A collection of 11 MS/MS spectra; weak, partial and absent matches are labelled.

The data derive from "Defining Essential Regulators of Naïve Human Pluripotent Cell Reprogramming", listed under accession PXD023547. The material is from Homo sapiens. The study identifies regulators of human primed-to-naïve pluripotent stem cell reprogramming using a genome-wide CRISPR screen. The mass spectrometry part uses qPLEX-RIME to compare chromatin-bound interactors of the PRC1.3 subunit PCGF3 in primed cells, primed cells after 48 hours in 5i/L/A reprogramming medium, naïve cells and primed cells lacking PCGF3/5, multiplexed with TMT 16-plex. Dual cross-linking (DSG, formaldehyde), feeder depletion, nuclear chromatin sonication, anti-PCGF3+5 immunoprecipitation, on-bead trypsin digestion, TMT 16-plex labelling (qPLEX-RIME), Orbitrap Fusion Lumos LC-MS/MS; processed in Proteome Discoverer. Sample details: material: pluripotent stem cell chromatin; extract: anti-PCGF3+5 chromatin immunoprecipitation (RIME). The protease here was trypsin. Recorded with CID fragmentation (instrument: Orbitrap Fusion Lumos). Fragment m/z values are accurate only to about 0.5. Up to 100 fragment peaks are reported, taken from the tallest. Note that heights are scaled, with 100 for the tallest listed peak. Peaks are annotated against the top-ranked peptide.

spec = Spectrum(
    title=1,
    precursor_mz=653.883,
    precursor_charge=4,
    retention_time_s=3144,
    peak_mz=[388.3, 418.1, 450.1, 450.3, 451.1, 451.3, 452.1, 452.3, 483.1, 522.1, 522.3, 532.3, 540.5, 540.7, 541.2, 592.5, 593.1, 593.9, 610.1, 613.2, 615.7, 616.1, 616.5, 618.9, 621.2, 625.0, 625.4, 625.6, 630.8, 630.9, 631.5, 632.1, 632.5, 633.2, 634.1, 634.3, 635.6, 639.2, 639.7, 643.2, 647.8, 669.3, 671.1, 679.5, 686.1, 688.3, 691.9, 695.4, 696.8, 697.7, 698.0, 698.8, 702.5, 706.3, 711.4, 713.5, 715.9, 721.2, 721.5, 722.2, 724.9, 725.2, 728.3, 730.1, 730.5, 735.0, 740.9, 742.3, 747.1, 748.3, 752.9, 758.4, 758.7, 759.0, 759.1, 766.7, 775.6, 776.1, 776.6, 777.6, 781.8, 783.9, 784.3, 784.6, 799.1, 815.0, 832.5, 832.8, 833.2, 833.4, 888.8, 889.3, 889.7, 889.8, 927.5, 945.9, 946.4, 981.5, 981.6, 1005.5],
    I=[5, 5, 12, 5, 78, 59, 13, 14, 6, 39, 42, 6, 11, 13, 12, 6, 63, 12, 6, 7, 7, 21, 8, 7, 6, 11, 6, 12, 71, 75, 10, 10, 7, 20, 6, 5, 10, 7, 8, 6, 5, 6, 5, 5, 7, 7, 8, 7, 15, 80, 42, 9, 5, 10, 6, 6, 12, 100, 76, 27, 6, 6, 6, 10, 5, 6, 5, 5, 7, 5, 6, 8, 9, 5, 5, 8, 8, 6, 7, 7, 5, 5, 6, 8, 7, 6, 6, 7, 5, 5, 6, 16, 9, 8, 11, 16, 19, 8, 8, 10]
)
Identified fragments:
451.1	y1
522.3	y2
540.7	b4^2+
696.8	b7^2+
889.3	b11^2+
946.4	b12^2+
633.2	y3-H2O or b6^2+
766.7	y12^2+ or b9-H2O^2+
Best match: [TMTpro]-LK[TMTpro]DDPSQSANLLAEAK[TMTpro]
Confidence in the match: 0.90
Chemical formula: C96[13C]21H197N23[15N]6O36

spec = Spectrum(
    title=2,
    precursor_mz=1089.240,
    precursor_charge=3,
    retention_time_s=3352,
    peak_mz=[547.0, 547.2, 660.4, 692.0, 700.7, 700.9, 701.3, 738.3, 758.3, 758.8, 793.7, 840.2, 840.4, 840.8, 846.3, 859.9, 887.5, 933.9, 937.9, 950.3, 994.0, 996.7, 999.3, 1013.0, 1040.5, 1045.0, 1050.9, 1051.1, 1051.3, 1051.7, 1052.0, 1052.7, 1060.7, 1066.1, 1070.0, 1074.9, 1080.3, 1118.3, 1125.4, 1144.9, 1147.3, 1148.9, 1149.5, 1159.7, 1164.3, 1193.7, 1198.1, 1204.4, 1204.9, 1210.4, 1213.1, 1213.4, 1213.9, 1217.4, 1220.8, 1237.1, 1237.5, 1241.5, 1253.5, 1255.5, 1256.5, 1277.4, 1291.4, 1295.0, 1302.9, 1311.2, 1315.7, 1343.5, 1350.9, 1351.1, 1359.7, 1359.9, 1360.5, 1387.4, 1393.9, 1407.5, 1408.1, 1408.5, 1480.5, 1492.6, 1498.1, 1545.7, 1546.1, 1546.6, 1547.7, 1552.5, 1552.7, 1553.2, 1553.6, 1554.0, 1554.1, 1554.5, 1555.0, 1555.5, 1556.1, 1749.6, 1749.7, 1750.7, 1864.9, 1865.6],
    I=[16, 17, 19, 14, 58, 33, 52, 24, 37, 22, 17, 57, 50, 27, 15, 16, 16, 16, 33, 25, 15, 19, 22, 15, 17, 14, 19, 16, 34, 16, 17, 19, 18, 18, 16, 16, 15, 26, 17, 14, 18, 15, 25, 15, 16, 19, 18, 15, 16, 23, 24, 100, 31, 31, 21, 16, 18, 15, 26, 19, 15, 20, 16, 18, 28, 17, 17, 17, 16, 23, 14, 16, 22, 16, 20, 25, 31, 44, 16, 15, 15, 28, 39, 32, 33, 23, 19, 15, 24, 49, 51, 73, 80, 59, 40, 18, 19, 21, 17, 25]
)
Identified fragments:
840.2	y4
700.9	y6^2+
758.3	y7^2+
937.9	y11^2+
1051.3	y13^2+
1144.9	y14^2+
1210.4	y15^2+
1359.9	y18^2+
547.2	b1
660.4	b2
846.3	b4
1277.4	b7
1492.6	b9
1749.7	b12
1864.9	b13
1148.9	b14^2+
1213.4	b15^2+
1408.1	b18^2+
1750.7	b12 M+1
Best match: [TMTpro]-K[Glutaryl]LGEMWNNTAADDK[TMTpro]QPYEK[TMTpro] selected as M+1
Confidence in the match: 0.85
Chemical formula: C126[13C]21H229N29[15N]6O45S

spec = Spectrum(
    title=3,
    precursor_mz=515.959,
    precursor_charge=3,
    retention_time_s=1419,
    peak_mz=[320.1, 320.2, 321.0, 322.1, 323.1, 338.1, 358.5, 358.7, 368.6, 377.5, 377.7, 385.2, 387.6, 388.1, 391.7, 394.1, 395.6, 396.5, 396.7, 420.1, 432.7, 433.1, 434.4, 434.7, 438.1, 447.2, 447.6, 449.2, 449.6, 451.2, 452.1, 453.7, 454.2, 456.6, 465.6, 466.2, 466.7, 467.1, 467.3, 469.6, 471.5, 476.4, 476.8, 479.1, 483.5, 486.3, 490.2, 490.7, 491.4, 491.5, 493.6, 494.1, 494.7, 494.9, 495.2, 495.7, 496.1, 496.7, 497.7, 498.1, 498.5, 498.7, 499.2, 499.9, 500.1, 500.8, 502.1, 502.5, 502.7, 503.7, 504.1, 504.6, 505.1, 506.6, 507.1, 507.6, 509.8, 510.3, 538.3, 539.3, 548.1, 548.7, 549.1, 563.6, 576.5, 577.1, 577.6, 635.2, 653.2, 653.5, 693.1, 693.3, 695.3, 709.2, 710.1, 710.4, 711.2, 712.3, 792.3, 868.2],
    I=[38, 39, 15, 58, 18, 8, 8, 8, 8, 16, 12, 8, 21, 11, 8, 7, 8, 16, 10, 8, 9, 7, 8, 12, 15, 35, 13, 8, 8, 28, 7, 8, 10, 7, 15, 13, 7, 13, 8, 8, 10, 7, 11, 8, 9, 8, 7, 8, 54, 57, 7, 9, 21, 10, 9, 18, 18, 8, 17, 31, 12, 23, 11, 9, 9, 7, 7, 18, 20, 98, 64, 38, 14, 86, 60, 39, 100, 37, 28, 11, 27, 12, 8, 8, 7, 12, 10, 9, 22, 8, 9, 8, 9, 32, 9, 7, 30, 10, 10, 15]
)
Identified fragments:
451.2	y1
538.3	y2
653.2	y3
377.7	y4^2+
498.7	y5^2+
792.3	b4
396.7	b4^2+
447.2	b5^2+
452.1	y1 M+1
539.3	y2 M+1
Best match: [TMTpro]-GTSK[Glutaryl]TDSK[TMTpro]
Confidence in the match: 0.85
Chemical formula: C53[13C]14H114N12[15N]4O24

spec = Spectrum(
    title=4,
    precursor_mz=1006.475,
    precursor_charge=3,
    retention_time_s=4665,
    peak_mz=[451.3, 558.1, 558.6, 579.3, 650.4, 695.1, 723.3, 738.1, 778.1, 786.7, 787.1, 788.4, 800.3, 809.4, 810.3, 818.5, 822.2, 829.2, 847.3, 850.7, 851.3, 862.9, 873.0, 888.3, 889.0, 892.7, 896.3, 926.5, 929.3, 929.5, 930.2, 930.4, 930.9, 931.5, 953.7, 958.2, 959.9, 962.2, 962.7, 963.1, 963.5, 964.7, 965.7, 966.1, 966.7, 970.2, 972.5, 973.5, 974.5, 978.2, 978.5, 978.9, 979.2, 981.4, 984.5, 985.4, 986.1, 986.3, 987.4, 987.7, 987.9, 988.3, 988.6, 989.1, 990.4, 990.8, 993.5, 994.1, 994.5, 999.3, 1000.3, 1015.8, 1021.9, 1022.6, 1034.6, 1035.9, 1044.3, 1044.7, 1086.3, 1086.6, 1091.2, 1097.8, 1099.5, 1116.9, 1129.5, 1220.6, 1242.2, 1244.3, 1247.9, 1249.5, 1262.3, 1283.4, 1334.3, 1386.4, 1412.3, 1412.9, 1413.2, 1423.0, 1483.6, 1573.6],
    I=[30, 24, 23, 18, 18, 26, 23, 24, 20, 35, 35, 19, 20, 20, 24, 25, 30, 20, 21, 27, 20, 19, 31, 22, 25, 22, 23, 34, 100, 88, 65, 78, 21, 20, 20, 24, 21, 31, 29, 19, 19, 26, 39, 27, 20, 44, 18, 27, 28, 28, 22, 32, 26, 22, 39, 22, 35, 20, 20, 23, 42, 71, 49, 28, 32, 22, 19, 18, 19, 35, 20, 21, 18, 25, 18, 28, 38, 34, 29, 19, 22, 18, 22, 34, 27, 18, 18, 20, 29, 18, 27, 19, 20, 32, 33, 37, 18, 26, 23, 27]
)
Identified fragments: none
Best match: not identified

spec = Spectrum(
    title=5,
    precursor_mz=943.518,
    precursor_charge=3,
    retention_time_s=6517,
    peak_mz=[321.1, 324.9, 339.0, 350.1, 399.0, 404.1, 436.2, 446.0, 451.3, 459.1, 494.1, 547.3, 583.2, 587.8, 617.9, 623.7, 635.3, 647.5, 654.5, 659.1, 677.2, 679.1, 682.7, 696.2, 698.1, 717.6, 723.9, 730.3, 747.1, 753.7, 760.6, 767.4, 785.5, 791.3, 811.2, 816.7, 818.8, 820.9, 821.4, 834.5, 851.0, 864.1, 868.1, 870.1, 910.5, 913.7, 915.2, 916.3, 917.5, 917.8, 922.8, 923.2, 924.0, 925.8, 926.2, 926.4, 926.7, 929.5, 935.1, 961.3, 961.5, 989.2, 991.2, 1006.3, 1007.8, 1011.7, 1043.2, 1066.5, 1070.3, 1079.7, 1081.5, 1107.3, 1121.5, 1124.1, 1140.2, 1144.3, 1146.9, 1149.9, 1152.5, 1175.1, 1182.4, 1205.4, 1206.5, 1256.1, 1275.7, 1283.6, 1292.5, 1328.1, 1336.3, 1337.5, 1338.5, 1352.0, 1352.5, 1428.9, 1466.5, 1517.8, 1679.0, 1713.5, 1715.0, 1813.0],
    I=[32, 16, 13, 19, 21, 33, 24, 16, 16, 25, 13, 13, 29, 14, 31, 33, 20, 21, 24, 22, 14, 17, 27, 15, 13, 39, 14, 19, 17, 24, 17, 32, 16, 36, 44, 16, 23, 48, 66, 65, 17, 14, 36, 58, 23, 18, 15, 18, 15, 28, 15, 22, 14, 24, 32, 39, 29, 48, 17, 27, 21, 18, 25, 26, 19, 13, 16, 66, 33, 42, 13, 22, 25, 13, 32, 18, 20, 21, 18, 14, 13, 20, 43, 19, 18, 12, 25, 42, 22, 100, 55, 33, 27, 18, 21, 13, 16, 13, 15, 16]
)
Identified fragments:
767.4	y5
1081.5	y8
917.8	y16^2+
961.3	y17^2+
1124.1	y21^2+
677.2	b11^2+
1079.7	b19^2+
1206.5	b21^2+
654.5	a3
1152.5	b9 or y9
Best match: [TMTpro]-M[Oxidation]ETPGASASSLLLPAASRPPRK[Glutaryl]R selected as M+1
Confidence in the match: 0.30
Could also be: [TMTpro]-METP[Oxidation]GASASSLLLPAASRPPRK[Glutaryl]R selected as M+1 (prob. 0.10)

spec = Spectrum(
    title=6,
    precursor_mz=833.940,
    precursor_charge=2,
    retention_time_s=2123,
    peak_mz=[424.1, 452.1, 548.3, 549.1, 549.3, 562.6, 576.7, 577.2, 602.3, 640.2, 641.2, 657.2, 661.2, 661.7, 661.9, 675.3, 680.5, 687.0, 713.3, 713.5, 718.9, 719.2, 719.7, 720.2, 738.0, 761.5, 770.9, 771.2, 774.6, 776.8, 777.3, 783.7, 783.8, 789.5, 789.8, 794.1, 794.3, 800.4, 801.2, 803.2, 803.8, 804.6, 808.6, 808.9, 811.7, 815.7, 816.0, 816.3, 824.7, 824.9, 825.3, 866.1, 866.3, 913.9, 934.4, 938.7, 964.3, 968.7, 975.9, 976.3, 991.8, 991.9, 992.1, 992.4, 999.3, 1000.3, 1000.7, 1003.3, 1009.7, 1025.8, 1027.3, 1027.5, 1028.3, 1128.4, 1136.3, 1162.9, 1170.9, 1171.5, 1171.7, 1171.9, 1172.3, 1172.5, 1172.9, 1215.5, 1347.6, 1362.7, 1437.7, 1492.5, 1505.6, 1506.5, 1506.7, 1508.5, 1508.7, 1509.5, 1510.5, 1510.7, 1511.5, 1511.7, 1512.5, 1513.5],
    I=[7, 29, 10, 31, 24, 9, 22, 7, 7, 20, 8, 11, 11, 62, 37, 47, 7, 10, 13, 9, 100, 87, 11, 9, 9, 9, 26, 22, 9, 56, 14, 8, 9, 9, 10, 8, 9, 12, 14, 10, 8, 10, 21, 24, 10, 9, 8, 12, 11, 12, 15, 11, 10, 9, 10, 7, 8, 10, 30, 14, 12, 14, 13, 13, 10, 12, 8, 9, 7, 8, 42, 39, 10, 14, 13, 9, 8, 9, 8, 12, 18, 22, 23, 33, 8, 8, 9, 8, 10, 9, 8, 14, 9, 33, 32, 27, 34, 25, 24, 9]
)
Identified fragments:
602.3	y4
801.2	y6
1027.3	y8
1128.4	y9
1215.5	y10
452.1	b1
640.2	b3
866.3	b5
1136.3	b8
1492.5	b10
719.2	b4-H2O
976.3	b6-H2O
424.1	a1
824.9	precursor-H2O^2+
641.2	b3 M+1
Best match: [TMTpro]-FSTPEQAAK[Glutaryl]NR
Confidence in the match: 0.90
Chemical formula: C66[13C]7H116N18[15N]2O24

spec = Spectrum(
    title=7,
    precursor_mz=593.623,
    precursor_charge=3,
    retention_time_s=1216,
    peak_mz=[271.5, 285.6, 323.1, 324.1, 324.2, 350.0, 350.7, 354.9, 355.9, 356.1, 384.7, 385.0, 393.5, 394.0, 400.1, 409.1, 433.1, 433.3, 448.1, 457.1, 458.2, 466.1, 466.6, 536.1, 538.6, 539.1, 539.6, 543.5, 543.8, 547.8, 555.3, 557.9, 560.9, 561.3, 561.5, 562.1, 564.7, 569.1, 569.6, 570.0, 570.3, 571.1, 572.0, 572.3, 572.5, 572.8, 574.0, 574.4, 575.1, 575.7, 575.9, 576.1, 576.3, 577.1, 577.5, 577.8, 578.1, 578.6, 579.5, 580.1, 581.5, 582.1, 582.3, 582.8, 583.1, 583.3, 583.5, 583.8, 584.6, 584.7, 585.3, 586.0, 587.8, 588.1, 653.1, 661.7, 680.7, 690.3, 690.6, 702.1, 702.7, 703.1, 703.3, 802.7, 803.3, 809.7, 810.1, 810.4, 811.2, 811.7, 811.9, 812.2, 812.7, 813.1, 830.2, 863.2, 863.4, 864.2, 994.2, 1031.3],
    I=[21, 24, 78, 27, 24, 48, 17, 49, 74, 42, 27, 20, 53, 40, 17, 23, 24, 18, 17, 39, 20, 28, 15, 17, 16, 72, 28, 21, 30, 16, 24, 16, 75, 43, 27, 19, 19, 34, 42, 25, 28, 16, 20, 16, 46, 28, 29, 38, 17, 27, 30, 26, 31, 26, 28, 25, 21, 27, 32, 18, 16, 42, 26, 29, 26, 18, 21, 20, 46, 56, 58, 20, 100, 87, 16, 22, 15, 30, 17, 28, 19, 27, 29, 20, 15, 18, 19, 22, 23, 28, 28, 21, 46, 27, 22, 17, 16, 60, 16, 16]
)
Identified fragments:
400.1	y3
457.1	y4
588.1	y5
830.2	y7
433.1	b2
350.0	b4^2+
393.5	b5^2+
539.1	b7^2+
661.7	b9^2+
690.3	b10^2+
702.1	y6 or y12^2+
587.8	precursor-H2O^3+
Best match: [TMTpro]-AGHESYQNMGPQR
Confidence in the match: 0.99
Chemical formula: C68[13C]7H116N22[15N]2O24S

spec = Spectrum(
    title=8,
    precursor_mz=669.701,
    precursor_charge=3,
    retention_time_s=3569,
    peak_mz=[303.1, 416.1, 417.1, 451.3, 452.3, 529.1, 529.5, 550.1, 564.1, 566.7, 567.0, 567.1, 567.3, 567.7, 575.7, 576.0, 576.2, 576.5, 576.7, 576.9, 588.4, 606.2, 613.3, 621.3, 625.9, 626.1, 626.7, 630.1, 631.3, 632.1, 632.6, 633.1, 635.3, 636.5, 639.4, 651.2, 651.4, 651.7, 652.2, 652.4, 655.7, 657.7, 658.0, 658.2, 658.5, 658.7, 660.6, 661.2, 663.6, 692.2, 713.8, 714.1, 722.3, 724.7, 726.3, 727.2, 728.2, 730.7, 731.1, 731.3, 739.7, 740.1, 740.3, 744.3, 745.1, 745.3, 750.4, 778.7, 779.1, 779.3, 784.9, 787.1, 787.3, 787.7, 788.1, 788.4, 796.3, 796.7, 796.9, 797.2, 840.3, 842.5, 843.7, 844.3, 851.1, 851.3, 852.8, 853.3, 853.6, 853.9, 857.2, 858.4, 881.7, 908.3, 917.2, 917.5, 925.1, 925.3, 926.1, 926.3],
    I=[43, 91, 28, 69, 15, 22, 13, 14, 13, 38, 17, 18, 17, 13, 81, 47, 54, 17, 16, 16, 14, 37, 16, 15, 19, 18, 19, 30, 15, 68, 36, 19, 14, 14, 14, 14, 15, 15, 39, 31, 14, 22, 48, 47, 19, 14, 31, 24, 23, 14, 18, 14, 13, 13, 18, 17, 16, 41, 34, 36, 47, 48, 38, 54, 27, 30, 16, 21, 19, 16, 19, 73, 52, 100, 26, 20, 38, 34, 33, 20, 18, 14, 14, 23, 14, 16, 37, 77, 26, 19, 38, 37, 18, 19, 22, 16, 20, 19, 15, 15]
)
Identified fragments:
303.1	y2
416.1	y3
529.1	y4
630.1	y5
744.3	y6
787.7	y13^2+
564.1	b2
635.3	b3
750.4	b4
851.3	b5
908.3	b6
575.7	b7^2+
632.1	b8^2+
740.1	b10^2+
796.3	b11^2+
853.3	b12^2+
722.3	y12^2+ or a4
417.1	y3 M+1
631.3	y5 M+1
745.1	y6 M+1
Best match: [TMTpro]-QMADTGK[Glutaryl]LNTLLQR
Confidence in the match: 0.90
Chemical formula: C79[13C]7H148N22[15N]2O28S

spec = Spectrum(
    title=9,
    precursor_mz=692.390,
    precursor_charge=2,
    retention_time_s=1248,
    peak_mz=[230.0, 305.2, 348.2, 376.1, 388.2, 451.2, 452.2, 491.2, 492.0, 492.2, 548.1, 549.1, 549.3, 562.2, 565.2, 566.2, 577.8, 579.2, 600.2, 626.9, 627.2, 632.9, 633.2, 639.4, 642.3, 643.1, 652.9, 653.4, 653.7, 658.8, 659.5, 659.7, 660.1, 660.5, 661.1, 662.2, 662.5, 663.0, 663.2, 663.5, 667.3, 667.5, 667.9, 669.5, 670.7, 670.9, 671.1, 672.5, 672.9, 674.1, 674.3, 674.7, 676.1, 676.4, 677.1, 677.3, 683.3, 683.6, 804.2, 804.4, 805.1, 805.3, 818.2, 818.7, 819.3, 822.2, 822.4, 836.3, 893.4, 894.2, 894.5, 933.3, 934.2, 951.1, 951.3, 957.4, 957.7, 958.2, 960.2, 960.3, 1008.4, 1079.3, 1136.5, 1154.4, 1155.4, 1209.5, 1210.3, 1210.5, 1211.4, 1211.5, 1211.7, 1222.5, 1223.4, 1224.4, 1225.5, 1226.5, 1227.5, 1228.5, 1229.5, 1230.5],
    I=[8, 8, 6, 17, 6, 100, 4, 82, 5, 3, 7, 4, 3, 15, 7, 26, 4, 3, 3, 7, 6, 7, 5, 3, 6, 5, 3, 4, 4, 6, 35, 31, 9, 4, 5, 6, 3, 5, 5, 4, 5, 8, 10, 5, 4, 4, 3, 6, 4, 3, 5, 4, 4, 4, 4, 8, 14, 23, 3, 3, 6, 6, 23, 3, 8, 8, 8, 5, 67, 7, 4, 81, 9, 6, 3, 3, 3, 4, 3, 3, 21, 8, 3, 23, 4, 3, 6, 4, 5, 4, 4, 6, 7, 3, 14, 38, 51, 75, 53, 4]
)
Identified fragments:
451.2	y1
566.2	y2
822.2	y4
893.4	y5
1008.4	y6
376.1	b1
491.2	b2
562.2	b3
818.2	b5
933.3	b6
677.3	y3-NH3
805.3	y4-NH3
348.2	a1
683.6	precursor-H2O^2+
452.2	y1 M+1
934.2	b6 M+1
Best match: [TMTpro]-ADAQQN[Deamidated]K[TMTpro]
Confidence in the match: 0.95
Chemical formula: C46[13C]14H100N12[15N]4O20

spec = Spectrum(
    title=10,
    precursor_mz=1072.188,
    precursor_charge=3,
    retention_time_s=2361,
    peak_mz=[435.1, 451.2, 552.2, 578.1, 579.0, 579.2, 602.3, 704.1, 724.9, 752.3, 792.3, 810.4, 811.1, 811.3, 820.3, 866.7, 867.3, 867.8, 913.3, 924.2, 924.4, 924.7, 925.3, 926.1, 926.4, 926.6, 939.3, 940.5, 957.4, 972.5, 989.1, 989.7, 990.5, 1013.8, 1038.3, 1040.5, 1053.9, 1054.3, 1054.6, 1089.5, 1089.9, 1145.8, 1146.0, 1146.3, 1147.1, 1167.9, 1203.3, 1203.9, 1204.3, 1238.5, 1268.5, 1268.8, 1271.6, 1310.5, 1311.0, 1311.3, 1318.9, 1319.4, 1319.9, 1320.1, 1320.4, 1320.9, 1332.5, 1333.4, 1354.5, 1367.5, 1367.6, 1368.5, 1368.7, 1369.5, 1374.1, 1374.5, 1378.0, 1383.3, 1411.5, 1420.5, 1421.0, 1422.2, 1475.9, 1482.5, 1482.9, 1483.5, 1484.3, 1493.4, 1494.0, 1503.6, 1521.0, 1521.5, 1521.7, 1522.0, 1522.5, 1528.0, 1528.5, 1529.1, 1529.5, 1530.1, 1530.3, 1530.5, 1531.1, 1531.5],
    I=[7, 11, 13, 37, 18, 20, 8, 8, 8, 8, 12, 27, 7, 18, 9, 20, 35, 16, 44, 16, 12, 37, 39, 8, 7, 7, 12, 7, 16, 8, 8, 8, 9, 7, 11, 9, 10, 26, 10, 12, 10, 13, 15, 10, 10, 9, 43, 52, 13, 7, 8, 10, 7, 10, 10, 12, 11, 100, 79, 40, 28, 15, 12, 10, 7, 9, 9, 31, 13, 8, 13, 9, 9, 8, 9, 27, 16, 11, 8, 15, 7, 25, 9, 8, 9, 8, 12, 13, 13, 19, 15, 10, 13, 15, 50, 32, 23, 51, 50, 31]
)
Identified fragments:
451.2	y1
552.2	y2
810.4	y4
925.3	y5
1038.3	y6
1238.5	y8
1367.5	y9
1482.5	y10
1319.4	y21^2+
578.1	b3
820.3	b6
1503.6	b12
752.3	b12^2+
867.3	b14^2+
924.7	b15^2+
989.1	b16^2+
1145.8	b19^2+
1203.3	b20^2+
435.1	a2
792.3	y4-H2O or a6
579.0	b3 M+1
926.1	y5 M+1
Best match: [TMTpro]-ASN[Deamidated]GNARPETVTNDDEEALDEETK[TMTpro]
Confidence in the match: 0.90
Chemical formula: C119[13C]14H214N32[15N]4O55

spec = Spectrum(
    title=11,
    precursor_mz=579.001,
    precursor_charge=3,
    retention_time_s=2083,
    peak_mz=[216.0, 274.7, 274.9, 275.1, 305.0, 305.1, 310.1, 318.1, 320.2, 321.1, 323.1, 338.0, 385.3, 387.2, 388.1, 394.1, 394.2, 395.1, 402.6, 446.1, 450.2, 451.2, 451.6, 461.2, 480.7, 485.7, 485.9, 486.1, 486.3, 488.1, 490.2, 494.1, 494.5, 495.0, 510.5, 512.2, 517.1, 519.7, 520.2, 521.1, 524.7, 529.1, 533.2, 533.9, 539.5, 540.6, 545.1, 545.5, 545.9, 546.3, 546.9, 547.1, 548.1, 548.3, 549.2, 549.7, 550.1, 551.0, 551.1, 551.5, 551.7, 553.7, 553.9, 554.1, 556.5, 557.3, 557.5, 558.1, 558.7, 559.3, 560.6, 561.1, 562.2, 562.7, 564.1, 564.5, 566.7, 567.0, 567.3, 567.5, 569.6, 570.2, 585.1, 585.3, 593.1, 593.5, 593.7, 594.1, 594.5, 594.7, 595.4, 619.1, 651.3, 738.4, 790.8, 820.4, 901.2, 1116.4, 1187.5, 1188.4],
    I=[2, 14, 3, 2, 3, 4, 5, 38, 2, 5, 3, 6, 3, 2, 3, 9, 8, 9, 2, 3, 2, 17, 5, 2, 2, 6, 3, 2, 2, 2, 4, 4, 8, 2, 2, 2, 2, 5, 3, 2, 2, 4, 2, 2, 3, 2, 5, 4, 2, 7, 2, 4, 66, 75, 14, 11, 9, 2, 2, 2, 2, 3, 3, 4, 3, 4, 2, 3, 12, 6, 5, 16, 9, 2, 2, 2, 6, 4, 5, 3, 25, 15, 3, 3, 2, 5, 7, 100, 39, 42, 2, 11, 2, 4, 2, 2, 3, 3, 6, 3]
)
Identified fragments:
451.2	y1
548.3	y2
274.7	y2^2+
494.5	y5^2+
1187.5	b8
594.1	b8^2+
549.2	y2 M+1
1188.4	b8 M+1
Best match: [TMTpro]-GGQEAPTK[Glutaryl]PK[TMTpro]
Confidence in the match: 0.85
Chemical formula: C64[13C]14H129N15[15N]4O24